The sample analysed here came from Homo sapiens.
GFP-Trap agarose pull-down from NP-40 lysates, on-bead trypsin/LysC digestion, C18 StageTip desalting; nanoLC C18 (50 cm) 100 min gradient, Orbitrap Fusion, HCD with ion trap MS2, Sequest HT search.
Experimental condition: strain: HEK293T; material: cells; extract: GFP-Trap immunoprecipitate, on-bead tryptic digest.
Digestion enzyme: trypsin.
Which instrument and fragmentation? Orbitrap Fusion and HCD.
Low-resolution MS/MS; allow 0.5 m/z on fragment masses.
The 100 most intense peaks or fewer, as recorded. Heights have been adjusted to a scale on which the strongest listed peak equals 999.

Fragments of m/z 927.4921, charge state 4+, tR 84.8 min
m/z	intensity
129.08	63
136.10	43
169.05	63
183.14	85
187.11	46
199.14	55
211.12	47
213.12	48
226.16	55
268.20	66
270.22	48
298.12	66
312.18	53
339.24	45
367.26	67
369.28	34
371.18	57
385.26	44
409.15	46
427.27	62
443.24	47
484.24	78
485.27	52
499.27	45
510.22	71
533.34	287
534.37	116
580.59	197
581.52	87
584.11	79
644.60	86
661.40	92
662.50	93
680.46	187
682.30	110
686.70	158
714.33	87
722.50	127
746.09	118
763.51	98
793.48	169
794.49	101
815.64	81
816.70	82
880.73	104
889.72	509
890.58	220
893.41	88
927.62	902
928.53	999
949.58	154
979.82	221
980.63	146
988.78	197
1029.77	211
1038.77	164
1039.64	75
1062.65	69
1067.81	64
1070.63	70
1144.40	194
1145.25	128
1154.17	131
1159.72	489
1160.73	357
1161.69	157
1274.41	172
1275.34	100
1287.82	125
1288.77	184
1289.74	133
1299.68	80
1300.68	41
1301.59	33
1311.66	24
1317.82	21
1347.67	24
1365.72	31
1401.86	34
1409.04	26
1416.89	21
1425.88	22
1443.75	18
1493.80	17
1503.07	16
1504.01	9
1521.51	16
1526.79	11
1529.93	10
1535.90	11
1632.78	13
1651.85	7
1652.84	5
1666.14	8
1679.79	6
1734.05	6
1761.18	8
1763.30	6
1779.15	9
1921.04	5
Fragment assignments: 889.72 [b17++], 1159.72 [y11], 1160.73 [y11 isotope], 533.34 [y5], 1029.77 [y19++], 580.59 [y11++], 988.78 [b19++], 680.46 [y6], 1288.77 [y12], 1274.41 [b24++], 793.48 [y7], 1038.77 [b20++], 949.58 [y9], 1289.74 [y12 isotope], 534.37 [y5 isotope], 794.49 [y7 isotope], 816.70 [y15++ or b16-H2O++], 484.24 [b8++], 1062.65 [y10], 129.08 [y1-H2O], 226.16 [b2-NH3], 1401.86 [y13], 1503.07 [y14], 1632.78 [b16-NH3], 1504.01 [y14 isotope]
ID: KNQQ(deam)LKEPEAAGPVGTEPTVETLEPLGVLFPSTTK
Confidence: 25%
Also possible: KNQ(deam)QLKEPEAAGPVGTEPTVETLEPLGVLFPSTTK - 10%; KN(deam)QQLKEPEAAGPVGTEPTVETLEPLGVLFPSTTK - 5%
Localization is not certain.
Precursor neutral mass: 3705.939 Da